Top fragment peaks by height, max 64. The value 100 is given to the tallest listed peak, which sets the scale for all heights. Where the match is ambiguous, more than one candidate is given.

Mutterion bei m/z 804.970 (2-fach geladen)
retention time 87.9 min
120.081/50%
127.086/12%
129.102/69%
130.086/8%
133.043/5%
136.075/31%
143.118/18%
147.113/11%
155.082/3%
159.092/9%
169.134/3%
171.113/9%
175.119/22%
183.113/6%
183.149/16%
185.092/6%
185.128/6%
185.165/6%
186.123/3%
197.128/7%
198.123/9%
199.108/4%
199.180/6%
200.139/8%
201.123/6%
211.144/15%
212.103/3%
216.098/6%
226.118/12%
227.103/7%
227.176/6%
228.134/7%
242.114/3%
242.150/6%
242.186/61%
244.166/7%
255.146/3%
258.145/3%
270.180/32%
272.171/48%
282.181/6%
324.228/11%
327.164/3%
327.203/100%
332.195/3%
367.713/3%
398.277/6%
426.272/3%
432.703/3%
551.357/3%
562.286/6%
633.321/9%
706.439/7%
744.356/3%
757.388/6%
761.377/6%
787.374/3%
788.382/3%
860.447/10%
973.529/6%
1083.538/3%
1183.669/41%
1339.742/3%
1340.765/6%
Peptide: [Carbamidomethyl]-VLGVPIIVQASQAEK (confidence 75%)
Precursor neutral mass: 1607.925 Da
Fragment matches: 129.102 -> a(1), 130.086 -> y(1)-NH3, 143.118 -> LG-CO internal, 147.113 -> y(1), 169.134 -> VP-CO internal, 171.113 -> LG internal, 183.149 -> PI-CO internal, 197.128 -> VP internal, 199.180 -> II-CO internal, 200.139 -> VQ-CO internal, 211.144 -> PI internal, 216.098 -> SQ internal, 227.176 -> II internal, 228.134 -> VQ internal, 242.186 -> a(2), 258.145 -> y(2)-H2O, 270.180 -> b(2), 324.228 -> PII internal, 327.203 -> b(3), 398.277 -> a(4), 426.272 -> b(4), 551.357 -> PIIVQ internal, 562.286 -> y(5), 633.321 -> y(6), 744.356 -> y(7)-NH3, 761.377 -> y(7), 860.447 -> y(8), 973.529 -> y(9), 1183.669 -> y(11), 1339.742 -> y(13)

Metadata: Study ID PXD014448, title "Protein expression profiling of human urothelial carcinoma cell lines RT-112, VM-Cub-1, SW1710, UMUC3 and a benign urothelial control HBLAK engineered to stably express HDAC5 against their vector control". Organism of origin: Homo sapiens. Sample conditions: strain: VM-CUB-1; material: cultured cells; genotype: empty vector control; health: urothelial carcinoma; medium: DMEM GlutaMAX with 10% fetal calf serum. The proteins underwent trypsin digestion. The fragmentation method was HCD, and the measurements were made on Q Exactive.